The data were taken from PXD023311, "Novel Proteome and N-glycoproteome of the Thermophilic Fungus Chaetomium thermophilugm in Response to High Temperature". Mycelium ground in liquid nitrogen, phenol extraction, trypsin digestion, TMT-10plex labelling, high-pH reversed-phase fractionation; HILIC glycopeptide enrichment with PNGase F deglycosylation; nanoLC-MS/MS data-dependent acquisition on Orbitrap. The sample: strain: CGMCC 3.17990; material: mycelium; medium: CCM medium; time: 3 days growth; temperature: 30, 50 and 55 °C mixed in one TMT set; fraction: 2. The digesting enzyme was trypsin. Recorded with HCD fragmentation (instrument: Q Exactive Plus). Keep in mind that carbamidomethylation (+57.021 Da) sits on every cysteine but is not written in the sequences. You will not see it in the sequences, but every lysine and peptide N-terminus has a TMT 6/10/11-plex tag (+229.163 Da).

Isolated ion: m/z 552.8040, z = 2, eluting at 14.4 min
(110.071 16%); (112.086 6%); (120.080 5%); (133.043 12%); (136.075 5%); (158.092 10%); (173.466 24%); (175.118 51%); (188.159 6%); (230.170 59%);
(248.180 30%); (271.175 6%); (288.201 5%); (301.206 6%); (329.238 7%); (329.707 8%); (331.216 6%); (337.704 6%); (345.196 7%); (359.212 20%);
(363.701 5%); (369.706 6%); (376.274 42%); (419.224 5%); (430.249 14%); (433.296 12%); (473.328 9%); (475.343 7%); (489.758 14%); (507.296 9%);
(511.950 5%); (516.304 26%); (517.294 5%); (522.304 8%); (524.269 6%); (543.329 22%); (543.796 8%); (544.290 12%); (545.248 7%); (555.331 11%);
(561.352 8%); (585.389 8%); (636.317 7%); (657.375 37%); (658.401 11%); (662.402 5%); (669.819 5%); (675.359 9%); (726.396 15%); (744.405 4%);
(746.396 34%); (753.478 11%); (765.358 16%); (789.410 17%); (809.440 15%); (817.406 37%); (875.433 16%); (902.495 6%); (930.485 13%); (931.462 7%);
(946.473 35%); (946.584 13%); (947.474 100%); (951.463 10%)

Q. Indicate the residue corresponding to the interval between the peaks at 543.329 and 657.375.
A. Observed difference: 114.046. Matching residue: asparagine (N). Residue mass: 114.043.

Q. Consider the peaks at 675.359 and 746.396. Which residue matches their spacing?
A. The separation is 71.037, consistent with alanine (A) at residue mass 71.037.

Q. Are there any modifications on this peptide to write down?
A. Modifications to report: none.

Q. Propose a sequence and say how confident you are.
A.
#1 EALNCIR: confident, 99%

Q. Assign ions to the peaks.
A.
mz,ion
112.09,imm. R-NH3
133.04,imm. C(cam)
158.09,y1-NH3
175.12,y1
230.17,intact tag
271.18,y2-NH3
288.20,y2
331.22,a1
359.21,b1
430.25,b2
543.33,b3
543.80,precursor-H2O 2+
544.29,precursor-NH3 2+
545.25,y4-NH3
657.38,b4
675.36,y5
746.40,y6
789.41,a5
817.41,b5
902.50,a6
930.49,b6

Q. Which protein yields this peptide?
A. High-temperature-induced dauer-formation protein (CTHT_0028520, G0S7R2, Chaetomium thermophilum), residues 93 to 99.

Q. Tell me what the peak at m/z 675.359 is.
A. m/z 675.359 is assigned as y5, that is, the last 5 residues (LNCIR), charge 1+.

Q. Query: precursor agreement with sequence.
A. Calculated m/z 552.8053 implies an error of -2.3 ppm.

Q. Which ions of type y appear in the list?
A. y1, y2, y5 and y6.